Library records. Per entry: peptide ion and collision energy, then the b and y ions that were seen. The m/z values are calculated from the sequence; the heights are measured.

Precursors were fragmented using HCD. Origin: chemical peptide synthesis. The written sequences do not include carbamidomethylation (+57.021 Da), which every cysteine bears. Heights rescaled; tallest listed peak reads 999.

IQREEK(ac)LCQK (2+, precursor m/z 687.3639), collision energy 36
147.113 Th / 290 <y1>
242.150 Th / 120 <b2>
275.171 Th / 190 <y2>
398.251 Th / 120 <b3>
413.725 Th / 400 <b6^2>
435.202 Th / 430 <y3>
470.267 Th / 90 <b7^2>
527.294 Th / 120 <b4>
548.286 Th / 130 <y4>
614.311 Th / 20 <b9^2>
630.822 Th / 90 <y9^2>
656.336 Th / 509 <b5>
718.392 Th / 80 <y5>
826.442 Th / 999 <b6>
847.434 Th / 40 <y6>
939.526 Th / 919 <b7>
976.477 Th / 50 <y7>
1099.556 Th / 420 <b8>
1132.578 Th / 70 <y8>
1227.615 Th / 210 <b9>
1260.636 Th / 20 <y9>

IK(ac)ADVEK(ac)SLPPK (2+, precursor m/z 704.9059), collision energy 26
147.113 Th / 20 <y1>
244.166 Th / 70 <y2>
284.197 Th / 559 <b2>
341.218 Th / 739 <y3>
355.234 Th / 140 <b3>
454.302 Th / 40 <y4>
470.261 Th / 50 <b4>
541.334 Th / 60 <y5>
569.329 Th / 30 <b5>
648.364 Th / 280 <y11^2>
698.372 Th / 20 <b6>
711.440 Th / 60 <y6>
840.483 Th / 150 <y7>
868.477 Th / 30 <b7>
939.551 Th / 100 <y8>
955.509 Th / 40 <b8>
1054.578 Th / 280 <y9>
1068.594 Th / 70 <b9>
1125.615 Th / 999 <y10>
1295.721 Th / 50 <y11>

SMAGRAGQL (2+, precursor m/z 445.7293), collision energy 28
132.102 Th / 80 <y1>
219.080 Th / 190 <b2>
290.117 Th / 10 <b3>
402.213 Th / 20 <y8^2>
503.239 Th / 20 <b5>
601.342 Th / 200 <y6>
631.298 Th / 20 <b7>
672.379 Th / 999 <y7>
759.357 Th / 70 <b8>
803.419 Th / 20 <y8>

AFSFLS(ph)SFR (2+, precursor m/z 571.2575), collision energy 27
175.119 Th / 120 <y1>
219.113 Th / 579 <b2>
306.145 Th / 260 <b3>
345.155 Th / 40 <y5^2>
409.219 Th / 90 <y3>
418.689 Th / 60 <y6^2>
453.213 Th / 120 <b4>
462.205 Th / 170 <y7^2>
535.739 Th / 100 <y8^2>
576.218 Th / 280 <y4>
689.302 Th / 220 <y5>
836.370 Th / 280 <y6>
923.402 Th / 999 <y7>

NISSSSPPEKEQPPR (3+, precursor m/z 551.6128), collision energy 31
175.119 Th / 20 <y1>
228.134 Th / 170 <b2>
315.166 Th / 50 <b3>
369.224 Th / 80 <y3>
490.762 Th / 70 <y8^2>
497.283 Th / 50 <y4>
539.288 Th / 719 <y9^2>
582.804 Th / 120 <y10^2>
626.326 Th / 130 <y5>
669.836 Th / 210 <y12^2>
713.352 Th / 999 <y13^2>
754.421 Th / 50 <y6>
769.894 Th / 10 <y14^2>
883.463 Th / 20 <y7>
980.516 Th / 120 <y8>
1077.569 Th / 120 <y9>

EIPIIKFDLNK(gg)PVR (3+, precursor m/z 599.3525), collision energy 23
243.134 Th / 170 <b2>
371.240 Th / 64 <y3>
420.756 Th / 43 <y6^2>
592.340 Th / 43 <b10^2>
615.851 Th / 43 <y9^2>
672.393 Th / 106 <y10^2>
728.935 Th / 43 <y11^2>
777.462 Th / 999 <y12^2>

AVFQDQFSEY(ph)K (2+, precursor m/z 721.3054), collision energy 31
147.113 Th / 100 <y1>
171.113 Th / 380 <b2>
318.181 Th / 110 <b3>
390.142 Th / 500 <y2>
446.240 Th / 30 <b4>
519.185 Th / 170 <y3>
561.267 Th / 30 <b5>
562.718 Th / 50 <y8^2>
606.217 Th / 679 <y4>
636.253 Th / 250 <y9^2>
689.325 Th / 30 <b6>
753.286 Th / 490 <y5>
881.344 Th / 100 <y6>
996.371 Th / 999 <y7>
1124.430 Th / 50 <y8>
1271.498 Th / 420 <y9>